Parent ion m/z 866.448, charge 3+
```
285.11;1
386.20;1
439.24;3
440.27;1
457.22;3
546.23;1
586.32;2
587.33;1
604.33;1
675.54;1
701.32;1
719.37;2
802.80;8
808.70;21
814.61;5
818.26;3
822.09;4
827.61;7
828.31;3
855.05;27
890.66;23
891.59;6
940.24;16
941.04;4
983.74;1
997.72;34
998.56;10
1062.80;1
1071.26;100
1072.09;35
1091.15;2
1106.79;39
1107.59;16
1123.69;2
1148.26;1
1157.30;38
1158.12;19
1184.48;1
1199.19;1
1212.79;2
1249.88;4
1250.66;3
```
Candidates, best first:
- VGQTAFDVADEDILGYLEELQK(+8.01)K(+8.01) [0.90]
Mods: a heavy SILAC label on K22 and a heavy SILAC label on K23
Theoretical neutral mass: 2596.3243 Da
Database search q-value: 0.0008
Organism: Homo sapiens
Interpreted peaks: 855.05 (y14++) | 890.66 (y15++) | 940.24 (y16++) | 997.72 (y17++) | 1071.26 (y18++) | 1106.79 (y19++) | 1157.30 (y20++) | 814.61 (y21+++) | 1249.88 (y22++) | 457.22 (b5+) | 818.26 (b8+) | 439.24 (b5-H2O+) | 440.27 (b5-H2O+ 13C)

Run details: Sample: Homo sapiens. Sample details: strain: 293T; material: cell lysate; extract: streptavidin affinity purification. Digestion protease: trypsin. Recorded on LTQ Orbitrap Velos. Fragments were measured at unit resolution, so match them within 0.5 m/z.